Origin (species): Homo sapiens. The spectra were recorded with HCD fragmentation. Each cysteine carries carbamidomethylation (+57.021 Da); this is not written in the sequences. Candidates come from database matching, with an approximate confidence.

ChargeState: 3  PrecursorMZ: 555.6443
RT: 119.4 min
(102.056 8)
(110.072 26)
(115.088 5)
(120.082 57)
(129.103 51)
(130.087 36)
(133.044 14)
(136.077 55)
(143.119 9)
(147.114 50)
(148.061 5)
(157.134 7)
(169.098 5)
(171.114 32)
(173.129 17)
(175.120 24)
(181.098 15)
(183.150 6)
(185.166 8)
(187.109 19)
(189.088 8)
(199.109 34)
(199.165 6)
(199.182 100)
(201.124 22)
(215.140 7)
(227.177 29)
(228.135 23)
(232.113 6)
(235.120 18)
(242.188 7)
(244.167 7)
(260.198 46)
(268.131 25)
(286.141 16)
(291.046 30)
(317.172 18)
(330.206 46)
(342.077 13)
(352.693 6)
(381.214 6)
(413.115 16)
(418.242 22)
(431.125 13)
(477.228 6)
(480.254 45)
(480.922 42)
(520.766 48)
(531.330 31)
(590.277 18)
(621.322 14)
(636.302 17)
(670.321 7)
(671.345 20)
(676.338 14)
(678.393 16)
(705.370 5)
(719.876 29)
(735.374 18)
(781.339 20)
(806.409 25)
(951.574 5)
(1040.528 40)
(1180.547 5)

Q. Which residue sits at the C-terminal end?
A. Lysine [K].

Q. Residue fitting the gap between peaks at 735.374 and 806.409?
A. Observed difference: 71.035. Matching residue: alanine (A). Residue mass: 71.037.

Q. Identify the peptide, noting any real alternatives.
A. LLPTSLPHAVTCDIK 99%

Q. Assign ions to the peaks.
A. imm(H) 110.07, y1-H2O 129.10, y1-NH3 130.09, imm(C(cam)) 133.04, y1 147.11, a2 199.18, b2 227.18, y2-H2O 242.19, y2 260.20, y4 2+ 268.13, internal-PTS 286.14, y13 3+ 480.25, y9 2+ 520.77, y5 636.30, y12 2+ 671.35, y13 2+ 719.88, y6 735.37, y7 806.41, y9 1040.53